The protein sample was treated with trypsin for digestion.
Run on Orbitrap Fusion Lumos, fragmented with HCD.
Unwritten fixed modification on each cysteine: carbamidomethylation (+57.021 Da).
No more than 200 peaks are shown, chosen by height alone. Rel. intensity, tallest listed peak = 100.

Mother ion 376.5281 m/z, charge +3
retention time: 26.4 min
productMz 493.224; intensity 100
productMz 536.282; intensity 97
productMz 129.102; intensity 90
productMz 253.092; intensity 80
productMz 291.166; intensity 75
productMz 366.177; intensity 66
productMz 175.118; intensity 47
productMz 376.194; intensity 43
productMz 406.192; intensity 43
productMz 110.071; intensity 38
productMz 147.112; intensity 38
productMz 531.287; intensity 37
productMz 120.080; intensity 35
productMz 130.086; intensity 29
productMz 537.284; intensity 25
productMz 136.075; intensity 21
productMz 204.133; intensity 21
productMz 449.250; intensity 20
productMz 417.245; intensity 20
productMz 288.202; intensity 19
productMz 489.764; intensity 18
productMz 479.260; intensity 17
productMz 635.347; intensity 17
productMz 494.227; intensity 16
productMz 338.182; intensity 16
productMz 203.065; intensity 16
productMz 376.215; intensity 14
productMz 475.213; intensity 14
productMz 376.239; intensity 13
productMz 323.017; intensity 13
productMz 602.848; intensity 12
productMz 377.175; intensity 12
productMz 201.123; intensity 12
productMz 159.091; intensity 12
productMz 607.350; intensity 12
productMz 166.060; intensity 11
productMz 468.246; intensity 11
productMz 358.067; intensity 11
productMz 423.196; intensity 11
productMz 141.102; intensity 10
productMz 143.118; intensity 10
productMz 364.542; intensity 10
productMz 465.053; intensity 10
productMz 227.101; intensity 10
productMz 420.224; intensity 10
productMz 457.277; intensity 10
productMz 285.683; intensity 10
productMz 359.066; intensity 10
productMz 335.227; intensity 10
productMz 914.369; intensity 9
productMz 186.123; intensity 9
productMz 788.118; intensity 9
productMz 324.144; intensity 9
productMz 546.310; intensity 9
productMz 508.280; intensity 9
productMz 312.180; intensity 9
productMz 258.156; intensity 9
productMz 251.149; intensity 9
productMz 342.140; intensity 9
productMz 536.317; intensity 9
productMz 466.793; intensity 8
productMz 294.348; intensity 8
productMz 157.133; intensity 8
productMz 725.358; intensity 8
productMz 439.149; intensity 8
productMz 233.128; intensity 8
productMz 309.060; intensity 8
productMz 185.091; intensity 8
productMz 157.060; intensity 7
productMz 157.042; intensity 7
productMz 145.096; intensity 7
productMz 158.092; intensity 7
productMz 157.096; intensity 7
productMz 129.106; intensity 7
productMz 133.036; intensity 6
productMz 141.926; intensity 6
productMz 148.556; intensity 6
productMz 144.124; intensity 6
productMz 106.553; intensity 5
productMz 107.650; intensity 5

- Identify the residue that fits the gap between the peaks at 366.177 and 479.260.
  The spacing comes out at 113.083. That corresponds to leucine or isoleucine (L/I), residue mass 113.084.

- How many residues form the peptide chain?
  Its length is 11 residues.

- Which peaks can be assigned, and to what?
  147.112 is y_1; 204.133 is y_2; 291.166 is y_3; 406.192 is y_4; 493.224 is y_5; 253.092 is b_2; 366.177 is b_3; 479.260 is b_4; 536.282 is b_5; 635.347 is b_6; 129.102 is y_1-H2O; 130.086 is y_1-NH3; 186.123 is y_2-H2O; 475.213 is y_5-H2O; 338.182 is a_3; 157.096 is int(GV); 203.065 is int(SD); 251.149 is int(HL); 110.071 is immonium H; 494.227 is y_5 isotope; 537.284 is b_5 isotope

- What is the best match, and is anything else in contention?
  1. DHLLGVSDSGK, probability 99%

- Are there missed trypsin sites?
  No, none.